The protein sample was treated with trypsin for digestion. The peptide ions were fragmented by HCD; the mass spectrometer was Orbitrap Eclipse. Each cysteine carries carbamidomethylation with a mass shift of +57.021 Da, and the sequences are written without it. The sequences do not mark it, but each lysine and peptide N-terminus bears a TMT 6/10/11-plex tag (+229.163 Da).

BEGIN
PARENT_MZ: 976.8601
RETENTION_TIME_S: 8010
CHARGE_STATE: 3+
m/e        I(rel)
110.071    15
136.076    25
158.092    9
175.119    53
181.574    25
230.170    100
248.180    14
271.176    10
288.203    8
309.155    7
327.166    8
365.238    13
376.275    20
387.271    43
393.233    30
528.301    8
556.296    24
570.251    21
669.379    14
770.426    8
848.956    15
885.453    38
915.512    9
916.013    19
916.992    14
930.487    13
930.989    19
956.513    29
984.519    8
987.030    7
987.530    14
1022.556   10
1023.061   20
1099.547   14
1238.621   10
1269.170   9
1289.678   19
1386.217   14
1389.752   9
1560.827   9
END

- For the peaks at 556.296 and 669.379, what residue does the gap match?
  gap=113.083; residue=leucine or isoleucine (L/I); residue mass=113.084

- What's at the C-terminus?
  Arginine, symbol R.

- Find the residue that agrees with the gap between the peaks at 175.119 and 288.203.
  Difference 113.084, in line with leucine or isoleucine (L/I) (residue mass 113.084).

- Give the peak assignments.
  175.119 = y1 +R | 288.203 = y2 +L | 387.271 = y3 +V | 956.513 = y8 | 1289.678 = y11 +GYL | 1560.827 = y14 +ATV | 915.512 = y16++ +RI | 1022.556 = y18++ +VD | 393.233 = b1 +Y | 556.296 = b2 +Y | 669.379 = b3 +L | 770.426 = b4 +T | 885.453 = b5 +D | 984.519 = b6 +V | 1099.547 = b7 +D | 848.956 = b13++ | 930.487 = b14++ +Y | 987.030 = b15++ +L | 158.092 = y1-NH3 | 271.176 = y2-NH3 | 1238.621 = b8-NH3 | 365.238 = a1 | 528.301 = a2 | 309.155 = int(PTQ-H2O) | 327.166 = int(PTQ) | 570.251 = int(PTQQD) | 136.076 = immonium Y | 230.170 = tag ion | 930.989 = b14++ isotope | 987.530 = b15++ isotope | 1023.061 = y18++ isotope

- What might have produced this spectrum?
  YYLTDVDRIATVGYLPTQQDVLR
ID confidence: firm

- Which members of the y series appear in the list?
  y1, y2, y3, y8, y11, y14, y16 and y18.

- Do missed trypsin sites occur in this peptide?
  Missed after R8; count 1.